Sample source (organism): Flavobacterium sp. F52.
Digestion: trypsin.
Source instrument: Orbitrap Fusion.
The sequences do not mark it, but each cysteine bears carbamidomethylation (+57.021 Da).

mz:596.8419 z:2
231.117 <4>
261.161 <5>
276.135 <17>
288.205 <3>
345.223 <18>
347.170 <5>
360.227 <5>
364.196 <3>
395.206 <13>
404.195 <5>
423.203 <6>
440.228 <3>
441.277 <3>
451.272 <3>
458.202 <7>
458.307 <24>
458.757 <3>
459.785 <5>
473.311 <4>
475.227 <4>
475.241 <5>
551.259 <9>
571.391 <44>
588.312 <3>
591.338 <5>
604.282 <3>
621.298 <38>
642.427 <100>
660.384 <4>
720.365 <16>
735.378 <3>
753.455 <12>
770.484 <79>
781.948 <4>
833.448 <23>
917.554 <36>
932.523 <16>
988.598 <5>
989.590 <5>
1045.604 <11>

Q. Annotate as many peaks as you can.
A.
- 276.14: b3
- 288.21: y2
- 345.22: y3
- 347.17: int(AFQ)
- 395.21: a4
- 423.20: b4
- 441.28: y4-17
- 458.31: y4
- 551.26: b5
- 571.39: y5
- 604.28: b6-18
- 642.43: y6
- 735.38: b7
- 753.46: y7-17
- 770.48: y7
- 917.55: y8
- 988.60: y9
- 1045.60: y10

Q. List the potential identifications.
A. FGAFQALIGIR, probability 99%
Likely interfering peptide: FIVLVPFSDR, charge 2, m/z 596.84; its peaks: b2 261.16, b3 360.23, b4 473.31, y5 621.30, y6 720.37, y7 833.45